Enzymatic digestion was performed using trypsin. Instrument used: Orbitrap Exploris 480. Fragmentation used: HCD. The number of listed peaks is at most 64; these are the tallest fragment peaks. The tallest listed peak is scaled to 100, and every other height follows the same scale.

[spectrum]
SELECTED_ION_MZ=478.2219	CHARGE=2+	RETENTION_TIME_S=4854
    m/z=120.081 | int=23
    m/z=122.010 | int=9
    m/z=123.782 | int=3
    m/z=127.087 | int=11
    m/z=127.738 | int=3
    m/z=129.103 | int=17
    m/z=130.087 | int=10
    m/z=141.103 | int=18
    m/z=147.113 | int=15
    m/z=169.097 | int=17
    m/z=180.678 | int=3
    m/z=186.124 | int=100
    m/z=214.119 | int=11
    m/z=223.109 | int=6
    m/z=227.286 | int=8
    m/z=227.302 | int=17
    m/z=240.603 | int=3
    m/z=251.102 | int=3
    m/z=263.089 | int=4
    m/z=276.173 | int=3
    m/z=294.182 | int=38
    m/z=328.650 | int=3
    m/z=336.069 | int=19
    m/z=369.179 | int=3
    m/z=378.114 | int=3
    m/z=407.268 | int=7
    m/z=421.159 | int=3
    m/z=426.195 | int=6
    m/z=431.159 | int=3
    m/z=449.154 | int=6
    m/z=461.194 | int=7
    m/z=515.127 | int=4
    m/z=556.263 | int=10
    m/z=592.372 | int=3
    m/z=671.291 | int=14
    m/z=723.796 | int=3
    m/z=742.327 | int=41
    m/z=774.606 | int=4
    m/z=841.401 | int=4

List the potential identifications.
- NVADC(+45.99)IFK - 0.99

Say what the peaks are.
m/z 147.113: y1
m/z 294.182: y2
m/z 407.268: y3
m/z 556.263: y4
m/z 671.291: y5
m/z 742.327: y6
m/z 841.401: y7
m/z 214.119: b2
m/z 129.103: y1-H2O
m/z 130.087: y1-NH3
m/z 276.173: y2-H2O
m/z 186.124: a2
m/z 263.089: int(C(+45.99)I)
m/z 336.069: int(ADC(+45.99))
m/z 378.114: int(DC(+45.99)I)
m/z 449.154: int(ADC(+45.99)I)
m/z 120.081: Imm-F

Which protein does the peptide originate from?
Pseudouridine kinase (PUKI, Q94AT3), residues 41 to 48 (shared; other genes: 4).